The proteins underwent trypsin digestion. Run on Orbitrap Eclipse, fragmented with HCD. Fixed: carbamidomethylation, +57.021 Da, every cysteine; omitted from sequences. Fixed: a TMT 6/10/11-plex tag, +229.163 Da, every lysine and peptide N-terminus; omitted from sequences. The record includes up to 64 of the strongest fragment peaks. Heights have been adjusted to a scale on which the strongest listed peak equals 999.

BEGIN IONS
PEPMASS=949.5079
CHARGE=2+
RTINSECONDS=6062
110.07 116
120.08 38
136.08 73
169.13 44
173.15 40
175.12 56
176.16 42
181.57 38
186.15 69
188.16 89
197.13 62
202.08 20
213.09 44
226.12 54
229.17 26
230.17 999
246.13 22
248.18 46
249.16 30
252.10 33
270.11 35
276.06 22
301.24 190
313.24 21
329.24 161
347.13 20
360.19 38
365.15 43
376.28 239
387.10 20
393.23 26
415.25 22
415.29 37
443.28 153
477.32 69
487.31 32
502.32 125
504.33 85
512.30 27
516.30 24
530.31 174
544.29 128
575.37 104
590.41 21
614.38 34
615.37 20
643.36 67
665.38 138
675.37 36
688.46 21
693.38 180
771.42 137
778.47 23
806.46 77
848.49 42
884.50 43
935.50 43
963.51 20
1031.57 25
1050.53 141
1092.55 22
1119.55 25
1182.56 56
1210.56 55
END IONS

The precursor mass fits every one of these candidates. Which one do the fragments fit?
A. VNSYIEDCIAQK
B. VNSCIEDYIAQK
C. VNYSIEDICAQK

(A)
b and y ion matches: 15 for A, 8 for B and 12 for C.

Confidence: 99%
Peak assignments: 136.08 (imm Y); 202.08 (int(NS)); 230.17 (whole tag); 276.06 (int(DC)); 301.24 (a1); 329.24 (b1); 347.13 (int(NSY-H2O)); 365.15 (int(NSY)); 376.28 (y1); 415.29 (a2); 443.28 (b2); 487.31 (y2-NH3); 502.32 (a3); 504.33 (y2); 512.30 (b3-H2O); 530.31 (b3); 575.37 (y3); 665.38 (a4); 675.37 (b4-H2O); 688.46 (y4); 693.38 (b4); 778.47 (a5); 806.46 (b5); 848.49 (y5); 935.50 (b6); 963.51 (y6); 1050.53 (b7); 1092.55 (y7); 1182.56 (a8); 1210.56 (b8)